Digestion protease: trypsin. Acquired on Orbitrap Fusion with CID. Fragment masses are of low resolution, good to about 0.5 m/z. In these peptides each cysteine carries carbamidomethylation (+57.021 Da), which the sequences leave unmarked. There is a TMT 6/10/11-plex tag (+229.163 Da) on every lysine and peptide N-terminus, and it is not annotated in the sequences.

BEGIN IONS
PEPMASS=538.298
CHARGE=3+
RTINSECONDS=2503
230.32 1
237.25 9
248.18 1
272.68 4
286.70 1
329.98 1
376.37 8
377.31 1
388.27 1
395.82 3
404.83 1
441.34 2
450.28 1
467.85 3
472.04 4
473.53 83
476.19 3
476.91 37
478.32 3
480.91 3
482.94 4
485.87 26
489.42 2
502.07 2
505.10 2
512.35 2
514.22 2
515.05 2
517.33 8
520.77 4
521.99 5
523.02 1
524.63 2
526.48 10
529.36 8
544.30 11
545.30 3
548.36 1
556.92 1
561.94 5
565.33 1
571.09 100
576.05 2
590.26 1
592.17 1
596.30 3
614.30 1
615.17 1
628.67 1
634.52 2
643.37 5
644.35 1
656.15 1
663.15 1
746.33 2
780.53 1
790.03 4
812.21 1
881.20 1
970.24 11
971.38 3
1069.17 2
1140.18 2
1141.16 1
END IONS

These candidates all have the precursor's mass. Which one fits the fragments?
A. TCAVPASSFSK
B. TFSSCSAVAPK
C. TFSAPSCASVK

Answer: B (TFSSCSAVAPK).

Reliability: confident
Ion assignments:
237.25,y2++
272.68,y3++
376.37,y1+
377.31,y1+ isotope
473.53,y2+
476.91,b7-H2O++
478.32,b2+
485.87,b7++
526.48,b8-H2O++ or y3-H2O+
544.30,y3+
545.30,y3+ isotope
561.94,b9-H2O++
571.09,b9++
643.37,y4+
644.35,y4+ isotope
970.24,b7+
971.38,b7+ isotope